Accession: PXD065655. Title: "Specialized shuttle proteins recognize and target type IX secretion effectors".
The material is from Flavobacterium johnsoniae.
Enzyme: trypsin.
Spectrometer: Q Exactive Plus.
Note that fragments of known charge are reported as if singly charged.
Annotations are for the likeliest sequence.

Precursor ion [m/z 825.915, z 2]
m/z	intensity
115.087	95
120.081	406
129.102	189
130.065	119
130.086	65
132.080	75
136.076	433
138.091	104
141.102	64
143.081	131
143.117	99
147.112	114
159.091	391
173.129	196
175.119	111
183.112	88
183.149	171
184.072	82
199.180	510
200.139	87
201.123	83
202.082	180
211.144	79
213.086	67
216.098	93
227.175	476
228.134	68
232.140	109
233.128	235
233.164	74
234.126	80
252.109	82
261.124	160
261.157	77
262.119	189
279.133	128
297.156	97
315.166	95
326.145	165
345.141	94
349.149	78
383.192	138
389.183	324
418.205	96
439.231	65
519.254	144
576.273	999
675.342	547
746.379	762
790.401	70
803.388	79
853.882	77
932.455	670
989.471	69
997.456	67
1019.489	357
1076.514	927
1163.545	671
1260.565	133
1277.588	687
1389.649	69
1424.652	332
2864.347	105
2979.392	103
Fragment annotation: y1 +R (175.119), y2 +G (232.140), y3 +E[Carbamidomethyl] (418.205), y4 +T (519.254), y5 +G (576.273), y6 +V (675.342), y7 +A (746.379), y8 +W (932.455), y9 +S (1019.489), y10 +G (1076.514), y11 +S (1163.545), y12 +N (1277.588), y13 +F (1424.652), b2 +LL (227.175), y12-NH3 (1260.565), a2 (199.180), internal NS-H2O (184.072), internal NS (202.082), internal AVG (228.134), internal LF-CO (233.164), internal LF (261.157), internal FN (262.119), internal GTE[Carbamidomethyl] (345.141), internal FNS (349.149), Imm-F (120.081), Imm-W (159.091)
Ranking:
- LLFNSGSWAVGTE[Carbamidomethyl]GR (fairly confident)
Modifications: carbamidomethylation on E13; Formula: C73H111N21O23; Monoisotopic mass: 1649.8162 Da; Share of listed intensity explained: 67%; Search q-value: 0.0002; Neutral mass: 1649.815 Da; Residues whose order the peaks leave open: none